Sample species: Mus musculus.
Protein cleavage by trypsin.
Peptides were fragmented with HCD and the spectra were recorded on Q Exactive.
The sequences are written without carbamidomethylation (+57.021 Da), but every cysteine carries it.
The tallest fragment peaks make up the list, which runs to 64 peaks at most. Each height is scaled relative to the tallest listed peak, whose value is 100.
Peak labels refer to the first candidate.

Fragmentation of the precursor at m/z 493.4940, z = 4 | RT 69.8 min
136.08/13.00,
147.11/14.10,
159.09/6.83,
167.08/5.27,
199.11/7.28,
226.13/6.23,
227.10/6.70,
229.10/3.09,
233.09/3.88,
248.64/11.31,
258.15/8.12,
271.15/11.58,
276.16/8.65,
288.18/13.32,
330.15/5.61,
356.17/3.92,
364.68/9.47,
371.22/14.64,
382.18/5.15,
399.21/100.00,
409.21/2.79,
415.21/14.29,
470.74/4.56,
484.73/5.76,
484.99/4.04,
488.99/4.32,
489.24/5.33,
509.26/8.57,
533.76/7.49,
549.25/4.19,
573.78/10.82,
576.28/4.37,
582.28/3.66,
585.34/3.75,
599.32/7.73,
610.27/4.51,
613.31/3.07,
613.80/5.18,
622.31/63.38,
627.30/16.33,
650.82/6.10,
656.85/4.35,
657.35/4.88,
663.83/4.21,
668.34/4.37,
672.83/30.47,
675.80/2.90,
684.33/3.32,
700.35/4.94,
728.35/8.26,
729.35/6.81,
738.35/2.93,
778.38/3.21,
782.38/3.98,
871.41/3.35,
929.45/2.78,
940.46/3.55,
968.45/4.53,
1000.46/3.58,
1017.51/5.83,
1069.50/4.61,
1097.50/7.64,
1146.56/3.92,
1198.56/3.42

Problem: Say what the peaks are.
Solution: {"147.11": "y1 +K", "276.16": "y2 +E", "576.28": "y4 +NW", "1017.51": "y8", "509.26": "y8(2+)", "1146.56": "y9 +E", "573.78": "y9(2+)", "622.31": "y10(2+) +P", "415.21": "y10(3+)", "672.83": "y11(2+) +T", "738.35": "y12(2+) +M", "271.15": "b2 +RN", "399.21": "b3 +Q", "248.64": "b4(2+) +P", "627.30": "b5 +M", "728.35": "b6 +T", "364.68": "b6(2+)", "258.15": "y2-H2O", "929.45": "y7-NH3", "613.80": "y10-NH3(2+)", "663.83": "y11-H2O(2+)", "729.35": "y12-H2O(2+)", "382.18": "b3-NH3", "610.27": "b5-NH3", "356.17": "b6-NH3(2+)", "371.22": "a3", "700.35": "a6", "488.99": "precursor-H2O(4+)", "489.24": "precursor-NH3(4+)", "199.11": "int. TP", "227.10": "int. PE", "229.10": "int. PM", "233.09": "int. MT", "330.15": "int. PMT", "668.34": "int. PEAVRD", "159.09": "W immonium"}

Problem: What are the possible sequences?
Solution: RNQPMTPEAVRDNWEK
Confidence: 99%
Lower-ranked matches: n/a

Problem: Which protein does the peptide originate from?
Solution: Peroxisomal multifunctional enzyme type 2 (Hsd17b4, P51660), residues 260 to 275.

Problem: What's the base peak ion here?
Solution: The ion observed at m/z 399.21 is b3. It represents the first 3 residues (RNQ), charge 1+.

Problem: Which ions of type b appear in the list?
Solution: b2, b3, b4, b5 and b6.

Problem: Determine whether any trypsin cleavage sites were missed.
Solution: Missed cleavage count: 2; located after R1 and R11.